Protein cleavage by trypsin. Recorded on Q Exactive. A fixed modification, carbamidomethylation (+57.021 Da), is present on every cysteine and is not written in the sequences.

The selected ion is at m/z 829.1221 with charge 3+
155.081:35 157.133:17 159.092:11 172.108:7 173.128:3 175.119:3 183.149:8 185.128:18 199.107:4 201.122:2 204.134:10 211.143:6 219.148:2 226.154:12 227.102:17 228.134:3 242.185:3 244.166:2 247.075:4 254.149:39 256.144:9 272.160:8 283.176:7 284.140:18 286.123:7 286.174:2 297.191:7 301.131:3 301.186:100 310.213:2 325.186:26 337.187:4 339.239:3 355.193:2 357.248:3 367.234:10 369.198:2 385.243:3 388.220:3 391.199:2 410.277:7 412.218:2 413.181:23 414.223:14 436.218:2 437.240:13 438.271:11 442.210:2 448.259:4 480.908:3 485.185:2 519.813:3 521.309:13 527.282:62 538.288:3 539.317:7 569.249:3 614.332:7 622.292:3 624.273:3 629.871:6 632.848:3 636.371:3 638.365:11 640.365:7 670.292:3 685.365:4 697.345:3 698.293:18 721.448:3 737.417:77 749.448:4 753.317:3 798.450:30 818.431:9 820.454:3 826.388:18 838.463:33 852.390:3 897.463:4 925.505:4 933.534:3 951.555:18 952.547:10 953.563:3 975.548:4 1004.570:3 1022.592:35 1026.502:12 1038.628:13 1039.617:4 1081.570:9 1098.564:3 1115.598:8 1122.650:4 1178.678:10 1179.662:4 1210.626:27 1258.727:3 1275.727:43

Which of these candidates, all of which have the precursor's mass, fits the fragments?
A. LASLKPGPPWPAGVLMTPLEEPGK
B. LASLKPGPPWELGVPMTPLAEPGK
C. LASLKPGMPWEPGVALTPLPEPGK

The answer is LASLKPGMPWEPGVALTPLPEPGK, option C.

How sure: 0.99
Fragment ions: int(PG) (155.081), a2 (157.133), imm W (159.092), int(SL-CO) (173.128), int(PL-CO) (183.149), b2 (185.128), int(TP) (199.107), int(SL) (201.122), y2 (204.134), int(PL) (211.143), int(KP) (226.154), int(EP) (227.102), int(GVA) (228.134), int(LK) (242.185), a3 (244.166), b3-H2O (254.149), int(PW-CO) (256.144), b3 (272.160), y3-H2O (283.176), int(PW) (284.140), int(PGM) (286.123), int(ALT) (286.174), b6-NH3++ (297.191), y3 (301.186), int(PGVA) (325.186), int(LKP) (339.239), a4 (357.248), b4-H2O (367.234), b4 (385.243), y4-H2O (412.218), int(PWE) (413.181), int(PLPE) (437.240), int(PGVAL) (438.271), b9++ (448.259), y5 (527.282), int(PGVALT) (539.317), int(PGMPW) (569.249), y13++ (638.365), y6 (640.365), int(PGMPWE) (698.293), y7 (737.417), b8 (798.450), y8-H2O (820.454), y8 (838.463), y9-H2O (933.534), y9 (951.555), y10-H2O (1004.570), y10 (1022.592), b10 (1081.570), y12 (1178.678), b11 (1210.626), y13 (1275.727)